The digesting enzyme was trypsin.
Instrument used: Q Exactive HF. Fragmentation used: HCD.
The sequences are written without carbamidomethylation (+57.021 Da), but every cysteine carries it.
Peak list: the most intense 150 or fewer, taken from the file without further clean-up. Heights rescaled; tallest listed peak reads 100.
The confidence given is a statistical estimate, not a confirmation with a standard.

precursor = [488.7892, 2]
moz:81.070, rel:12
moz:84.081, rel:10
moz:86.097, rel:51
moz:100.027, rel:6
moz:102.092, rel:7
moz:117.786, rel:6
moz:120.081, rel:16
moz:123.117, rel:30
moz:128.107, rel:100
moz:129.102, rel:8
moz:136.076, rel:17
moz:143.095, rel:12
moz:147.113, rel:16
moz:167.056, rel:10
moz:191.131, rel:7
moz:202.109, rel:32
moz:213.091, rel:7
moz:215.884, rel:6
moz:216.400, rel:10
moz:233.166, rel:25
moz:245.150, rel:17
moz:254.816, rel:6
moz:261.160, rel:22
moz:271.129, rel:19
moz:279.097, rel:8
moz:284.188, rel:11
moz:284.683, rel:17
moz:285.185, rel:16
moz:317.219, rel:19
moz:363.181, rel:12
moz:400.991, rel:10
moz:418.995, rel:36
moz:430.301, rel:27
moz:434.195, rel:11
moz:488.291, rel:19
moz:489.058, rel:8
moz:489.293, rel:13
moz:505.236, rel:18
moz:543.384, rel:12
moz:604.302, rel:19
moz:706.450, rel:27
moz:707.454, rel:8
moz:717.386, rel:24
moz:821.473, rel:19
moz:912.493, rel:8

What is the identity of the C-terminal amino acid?
K (lysine).

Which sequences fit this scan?
[Acetyl]-LDYILGLK
How sure: 85%
Could also be: something else - 15%

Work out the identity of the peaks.
128.107 a1
86.097 imm(L/I)
706.450 y6
430.301 y4
717.386 b6
821.473 y7
271.129 b2
317.219 y3
136.076 imm(Y)
147.113 y1
543.384 y5
434.195 b3
84.081 imm(K-NH3)
707.454 y6+i
279.097 int(DY)
129.102 y1-H2O

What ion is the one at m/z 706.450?
Ion: y6. m/z: 706.450. Corresponds to the last 6 residues (YILGLK), charge 1+.

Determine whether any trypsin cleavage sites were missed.
Missed cleavages: none.

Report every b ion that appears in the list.
b2, b3 and b6.

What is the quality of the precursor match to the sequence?
The m/z should be 488.7893 in theory, so the error is -0.2 ppm.